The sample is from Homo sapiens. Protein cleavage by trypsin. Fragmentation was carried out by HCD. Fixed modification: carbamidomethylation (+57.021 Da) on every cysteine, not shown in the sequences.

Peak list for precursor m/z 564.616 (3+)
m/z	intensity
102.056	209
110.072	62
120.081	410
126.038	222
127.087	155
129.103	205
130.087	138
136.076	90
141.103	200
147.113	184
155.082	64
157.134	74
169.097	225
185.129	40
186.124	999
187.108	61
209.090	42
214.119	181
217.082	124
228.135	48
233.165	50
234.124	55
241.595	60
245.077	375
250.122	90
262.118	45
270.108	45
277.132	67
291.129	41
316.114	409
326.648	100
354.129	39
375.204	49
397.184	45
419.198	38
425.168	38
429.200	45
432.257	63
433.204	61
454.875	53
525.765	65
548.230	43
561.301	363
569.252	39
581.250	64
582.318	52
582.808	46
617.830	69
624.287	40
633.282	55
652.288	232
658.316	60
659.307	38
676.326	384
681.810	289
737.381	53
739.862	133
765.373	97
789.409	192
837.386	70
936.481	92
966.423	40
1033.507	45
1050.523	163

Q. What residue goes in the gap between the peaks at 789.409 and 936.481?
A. Taking the difference yields 147.072, in agreement with phenylalanine (F), residue mass 147.068.

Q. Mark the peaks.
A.
- 147.113: y1 +K
- 432.257: y3 +RE
- 561.301: y4 +E
- 676.326: y5 +N(deam)
- 789.409: y6 +I
- 936.481: y7 +F
- 1050.523: y8 +N
- 525.765: y8++
- 617.830: y10++ +AI
- 739.862: y12++ +DE
- 214.119: b2 +NV
- 129.103: y1-H2O
- 130.087: y1-NH3
- 658.316: y5-H2O
- 659.307: y5-NH3
- 1033.507: y8-NH3
- 186.124: a2
- 157.134: internal AI-CO
- 185.129: internal AI
- 217.082: internal DE-CO
- 228.135: internal IN
- 234.124: internal NF-CO
- 245.077: internal DE
- 262.118: internal NF
- 316.114: internal DEA
- 375.204: internal INF
- 429.200: internal DEAI
- 102.056: immonium E
- 120.081: immonium F

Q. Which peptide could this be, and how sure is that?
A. NVDEAINFIN(deam)EREK
Probability: 99%
Alternative assignments: none

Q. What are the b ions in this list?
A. b2.

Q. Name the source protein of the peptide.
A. Aldehyde dehydrogenase family 3 member A2 (ALDH3A2, P51648), residues 344 to 357.

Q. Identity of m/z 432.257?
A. m/z 432.257 is assigned as y3, that is, the last 3 residues (REK), charge 1+.